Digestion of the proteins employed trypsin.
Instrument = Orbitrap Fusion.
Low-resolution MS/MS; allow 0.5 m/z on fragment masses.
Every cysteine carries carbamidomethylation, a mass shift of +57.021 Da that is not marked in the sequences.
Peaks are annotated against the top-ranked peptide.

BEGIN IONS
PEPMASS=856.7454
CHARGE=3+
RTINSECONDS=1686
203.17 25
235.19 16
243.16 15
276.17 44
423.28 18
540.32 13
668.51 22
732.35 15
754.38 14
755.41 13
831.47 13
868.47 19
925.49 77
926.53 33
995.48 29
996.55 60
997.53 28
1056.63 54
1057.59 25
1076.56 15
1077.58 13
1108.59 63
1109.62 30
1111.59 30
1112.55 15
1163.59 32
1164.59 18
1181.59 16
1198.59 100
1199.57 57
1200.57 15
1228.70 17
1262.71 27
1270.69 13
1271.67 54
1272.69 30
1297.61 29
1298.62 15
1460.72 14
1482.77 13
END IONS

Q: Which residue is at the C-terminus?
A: K (lysine).

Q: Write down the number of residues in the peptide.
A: Peptide length = 22 residues.

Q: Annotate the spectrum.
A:
y6 754.38
y7 868.47
y8 925.49
y9 996.55
y10 1111.59
y11 1198.59
y12 1297.61
y13 1460.72
b4 540.32
b5 668.51
b8 995.48
b9 1108.59
b10 1271.67
y11-NH3 1181.59
y2 or b2 276.17
y8 iso1 926.53
y9 iso1 997.53
b9 iso1 1109.62
y10 iso1 1112.55
y11 iso1 1199.57
b10 iso1 1272.69
y12 iso1 1298.62

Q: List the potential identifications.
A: FQTYKPETIYVSDAGNSDYLEK
Confidence in the match: very strong

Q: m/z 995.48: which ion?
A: The ion observed at m/z 995.48 is b8. It represents the first 8 residues (FQTYKPET), charge 1+.

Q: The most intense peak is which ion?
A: m/z: 1198.59 | Ion: y11 | Description: the last 11 residues (SDAGNSDYLEK), charge 1+

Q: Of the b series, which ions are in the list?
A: b4, b5, b8, b9 and b10.